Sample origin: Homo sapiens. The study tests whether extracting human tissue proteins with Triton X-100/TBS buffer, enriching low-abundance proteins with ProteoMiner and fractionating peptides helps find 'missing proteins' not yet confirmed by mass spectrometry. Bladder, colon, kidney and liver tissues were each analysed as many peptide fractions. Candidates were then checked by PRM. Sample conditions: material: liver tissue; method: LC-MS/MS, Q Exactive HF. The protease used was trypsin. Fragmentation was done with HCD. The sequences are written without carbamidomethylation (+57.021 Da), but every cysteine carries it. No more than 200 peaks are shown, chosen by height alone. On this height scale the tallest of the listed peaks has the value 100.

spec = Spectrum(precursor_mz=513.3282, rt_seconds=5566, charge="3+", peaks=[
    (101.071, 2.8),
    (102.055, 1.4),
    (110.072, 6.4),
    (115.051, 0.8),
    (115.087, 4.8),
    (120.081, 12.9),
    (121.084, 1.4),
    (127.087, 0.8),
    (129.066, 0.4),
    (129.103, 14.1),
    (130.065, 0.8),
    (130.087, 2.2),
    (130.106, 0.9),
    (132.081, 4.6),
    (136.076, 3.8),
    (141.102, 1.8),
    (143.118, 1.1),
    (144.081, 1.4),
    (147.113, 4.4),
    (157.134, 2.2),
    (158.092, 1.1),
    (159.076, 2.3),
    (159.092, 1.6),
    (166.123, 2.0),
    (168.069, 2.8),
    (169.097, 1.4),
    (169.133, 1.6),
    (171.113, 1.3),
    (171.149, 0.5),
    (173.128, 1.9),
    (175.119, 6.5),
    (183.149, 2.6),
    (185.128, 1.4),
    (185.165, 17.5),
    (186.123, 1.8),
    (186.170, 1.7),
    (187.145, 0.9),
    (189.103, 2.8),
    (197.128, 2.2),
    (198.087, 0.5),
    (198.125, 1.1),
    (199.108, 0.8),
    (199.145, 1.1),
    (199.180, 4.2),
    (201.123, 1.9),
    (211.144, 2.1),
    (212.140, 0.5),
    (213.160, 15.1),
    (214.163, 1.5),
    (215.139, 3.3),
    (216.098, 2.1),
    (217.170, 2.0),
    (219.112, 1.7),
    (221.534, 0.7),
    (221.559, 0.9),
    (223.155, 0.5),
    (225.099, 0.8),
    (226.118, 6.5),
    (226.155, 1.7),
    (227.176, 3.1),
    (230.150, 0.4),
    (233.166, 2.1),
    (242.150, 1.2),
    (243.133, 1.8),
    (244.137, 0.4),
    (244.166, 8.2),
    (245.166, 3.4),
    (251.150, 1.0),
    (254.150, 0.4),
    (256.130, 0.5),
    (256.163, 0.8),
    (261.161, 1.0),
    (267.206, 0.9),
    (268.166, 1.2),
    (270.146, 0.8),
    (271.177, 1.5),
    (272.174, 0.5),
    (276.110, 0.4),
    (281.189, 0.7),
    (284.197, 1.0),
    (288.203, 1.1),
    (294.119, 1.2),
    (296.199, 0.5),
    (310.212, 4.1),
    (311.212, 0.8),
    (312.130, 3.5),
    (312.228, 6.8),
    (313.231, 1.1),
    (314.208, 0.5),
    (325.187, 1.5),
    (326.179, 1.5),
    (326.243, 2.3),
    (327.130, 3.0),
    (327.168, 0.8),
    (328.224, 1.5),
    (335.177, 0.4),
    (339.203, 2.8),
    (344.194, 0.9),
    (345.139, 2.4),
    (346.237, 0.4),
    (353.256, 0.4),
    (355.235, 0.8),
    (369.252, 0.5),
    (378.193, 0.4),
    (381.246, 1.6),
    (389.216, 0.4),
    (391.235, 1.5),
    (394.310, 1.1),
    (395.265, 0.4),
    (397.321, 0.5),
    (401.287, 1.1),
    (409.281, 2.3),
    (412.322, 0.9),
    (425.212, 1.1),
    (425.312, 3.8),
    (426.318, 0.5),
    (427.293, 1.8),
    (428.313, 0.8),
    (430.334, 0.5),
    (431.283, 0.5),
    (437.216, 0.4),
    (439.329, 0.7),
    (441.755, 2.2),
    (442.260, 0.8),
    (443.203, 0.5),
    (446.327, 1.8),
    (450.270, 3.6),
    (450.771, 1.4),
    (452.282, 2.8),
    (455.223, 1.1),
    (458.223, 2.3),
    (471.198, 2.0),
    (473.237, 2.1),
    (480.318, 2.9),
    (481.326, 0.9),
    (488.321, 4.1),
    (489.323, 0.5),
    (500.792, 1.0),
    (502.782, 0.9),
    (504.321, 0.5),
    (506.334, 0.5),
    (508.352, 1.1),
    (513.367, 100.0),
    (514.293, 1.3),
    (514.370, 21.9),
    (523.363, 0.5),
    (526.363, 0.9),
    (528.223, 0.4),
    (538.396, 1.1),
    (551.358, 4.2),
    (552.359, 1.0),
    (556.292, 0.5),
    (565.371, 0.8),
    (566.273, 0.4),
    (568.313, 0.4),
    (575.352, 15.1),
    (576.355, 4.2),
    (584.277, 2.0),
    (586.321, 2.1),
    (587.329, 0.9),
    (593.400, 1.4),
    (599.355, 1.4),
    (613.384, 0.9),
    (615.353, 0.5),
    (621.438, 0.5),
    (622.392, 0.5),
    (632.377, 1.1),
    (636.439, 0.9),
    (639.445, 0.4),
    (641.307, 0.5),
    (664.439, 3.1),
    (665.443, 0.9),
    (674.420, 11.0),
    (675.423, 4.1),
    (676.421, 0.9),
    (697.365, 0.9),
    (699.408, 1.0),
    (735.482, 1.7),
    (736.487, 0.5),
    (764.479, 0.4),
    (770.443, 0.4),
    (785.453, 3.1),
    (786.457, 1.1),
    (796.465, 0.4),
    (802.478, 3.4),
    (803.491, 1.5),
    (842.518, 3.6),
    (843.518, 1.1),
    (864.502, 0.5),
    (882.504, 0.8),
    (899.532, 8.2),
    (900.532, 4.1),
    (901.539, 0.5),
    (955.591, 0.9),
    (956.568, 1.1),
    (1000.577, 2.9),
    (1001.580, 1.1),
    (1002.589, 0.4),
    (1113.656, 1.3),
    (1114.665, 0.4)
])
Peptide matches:
#1 LVVLITPQVSSLLR, very strong
Mods: none | Elemental formula: C71H128N18O19 | Calculated monoisotopic mass: 1536.9603 Da | Backbone bonds with an ion: 12 of 13 | Species: Homo sapiens | Neutral mass: 1536.963 Da | Stretches of unproven order: L1-V2
Marked peaks:
y1: 175.119
y2: 288.203
y3: 401.287
y4: 488.321
y5: 575.352
y6: 674.420
y7: 802.478
y8: 899.532
y8++: 450.270
y9: 1000.577
y9++: 500.792
y10: 1113.656
b2: 213.160
b3: 312.228
b4: 425.312
b5: 538.396
b6: 639.445
y1-NH3: 158.092
y2-NH3: 271.177
y7-NH3: 785.453
y8-NH3: 882.504
y8-NH3++: 441.755
b6-H2O: 621.438
a2: 185.165
a4: 397.321
int. SLL-H2O: 296.199
int. LIT-H2O: 310.212
int. SLL: 314.208
int. PQV: 325.187
int. VLI: 326.243
int. TPQ: 327.168
int. LIT: 328.224
int. VLIT: 427.293
imm. Q: 101.071
a2 isotope: 186.170
b2 isotope: 214.163
b3 isotope: 313.231
b4 isotope: 426.318
y8-NH3++ isotope: 442.260
y8++ isotope: 450.771
y4 isotope: 489.323
y5 isotope: 576.355
y6 isotope: 675.423
y6 2nd isotope: 676.421
y7-NH3 isotope: 786.457
y8 isotope: 900.532
y8 2nd isotope: 901.539
y9 isotope: 1001.580
y9 2nd isotope: 1002.589
y10 isotope: 1114.665